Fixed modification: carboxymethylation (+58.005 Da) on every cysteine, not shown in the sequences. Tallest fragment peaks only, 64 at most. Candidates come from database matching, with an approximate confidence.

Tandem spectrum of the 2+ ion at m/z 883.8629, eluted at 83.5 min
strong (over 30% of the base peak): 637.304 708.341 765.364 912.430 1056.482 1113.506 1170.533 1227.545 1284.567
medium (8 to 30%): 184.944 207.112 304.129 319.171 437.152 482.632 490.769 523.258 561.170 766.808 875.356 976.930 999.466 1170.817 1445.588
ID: FSSCGGGGGSFGAGGGFGSR
Probability correct: 99%
Could also be: none in contention
Mods: only the fixed ones; Mass error: -0.1 ppm; Order not fixed by the main ion series: F1-S2, G16-F17, G18-R20
Assigned peaks:
319.171	y3 +GSR
523.258	y5 +GF
637.304	y7 +GG
708.341	y8 +A
765.364	y9 +G
912.430	y10 +F
999.466	y11 +S
1056.482	y12 +G
1113.506	y13 +G
1170.533	y14 +G
1227.545	y15 +G
1284.567	y16 +G
1445.588	y17 +C
766.808	y18^2+ +S
304.129	b3-18
207.112	a2
875.356	prec-17^2+

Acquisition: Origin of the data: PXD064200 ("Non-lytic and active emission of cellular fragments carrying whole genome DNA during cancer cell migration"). The sample derives from Mus musculus. Enzymatic digestion was performed using trypsin. Mass spectrometer: Orbitrap Fusion.